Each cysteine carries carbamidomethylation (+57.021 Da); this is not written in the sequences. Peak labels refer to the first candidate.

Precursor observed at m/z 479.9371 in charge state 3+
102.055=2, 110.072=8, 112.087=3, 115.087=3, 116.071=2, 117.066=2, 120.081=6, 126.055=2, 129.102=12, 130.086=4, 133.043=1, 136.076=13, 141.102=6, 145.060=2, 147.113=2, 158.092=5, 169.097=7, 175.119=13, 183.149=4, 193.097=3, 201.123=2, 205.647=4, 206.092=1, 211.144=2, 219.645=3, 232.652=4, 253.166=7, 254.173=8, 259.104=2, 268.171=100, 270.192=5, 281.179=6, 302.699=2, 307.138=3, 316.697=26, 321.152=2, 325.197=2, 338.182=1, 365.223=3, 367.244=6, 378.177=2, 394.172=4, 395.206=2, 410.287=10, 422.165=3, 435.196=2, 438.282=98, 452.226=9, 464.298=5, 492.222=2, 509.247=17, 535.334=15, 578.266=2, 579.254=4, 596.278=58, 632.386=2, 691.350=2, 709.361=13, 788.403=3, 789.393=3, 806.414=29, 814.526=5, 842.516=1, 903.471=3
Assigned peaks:
m/z 175.119: y(1) +R
m/z 338.182: y(2) +Y
m/z 395.206: y(3) +G
m/z 452.226: y(4) +G
m/z 509.247: y(5) +G
m/z 596.278: y(6) +S
m/z 709.361: y(7) +I
m/z 806.414: y(8) +P
m/z 903.471: y(9) +P
m/z 270.192: b(2) +LR
m/z 367.244: b(3) +P
m/z 438.282: b(4) +A
m/z 219.645: b(4)++
m/z 535.334: b(5) +P
m/z 268.171: b(5)++
m/z 632.386: b(6) +P
m/z 316.697: b(6)++
m/z 365.223: b(7)++ +P
m/z 842.516: b(8) +I
m/z 158.092: y(1)-NH3
m/z 321.152: y(2)-NH3
m/z 378.177: y(3)-NH3
m/z 435.196: y(4)-NH3
m/z 492.222: y(5)-NH3
m/z 578.266: y(6)-H2O
m/z 579.254: y(6)-NH3
m/z 691.350: y(7)-H2O
m/z 788.403: y(8)-H2O
m/z 789.393: y(8)-NH3
m/z 253.166: b(2)-NH3
m/z 410.287: a(4)
m/z 814.526: a(8)
m/z 117.066: internal SG-CO
m/z 141.102: internal PA-CO
m/z 145.060: internal SG
m/z 169.097: internal PA
m/z 183.149: internal PI-CO
m/z 201.123: internal IS
m/z 211.144: internal PI
m/z 259.104: internal SGGG
m/z 325.197: internal RPA
m/z 112.087: R-NH3 immonium
m/z 136.076: Y immonium
Rank 1: LRPAPPPISGGGYR
Confidence in the match: very high
Alternative assignments: none
Mods: none
Precursor error: +0.4 ppm
Explained intensity: 85%
Backbone bonds with an ion: 12 of 13
Protein: Fibrinogen beta chain (FGB, P02675)
Observed mass: 1436.789 Da
Residues whose order the peaks leave open: L1-R2

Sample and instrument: Species: Homo sapiens. The study maps proteome changes in primary human peripheral blood mononuclear cells upon inflammatory stimulation and subsequent dexamethasone treatment. This dataset holds the secreted proteins (supernatant) of untreated control cells from three donors, each measured twice. Recorded for this sample: material: peripheral blood mononuclear cell culture supernatant; treatment: untreated control; extract: secreted proteins; method: Q Exactive shotgun proteomics. MS/MS fragmentation: HCD.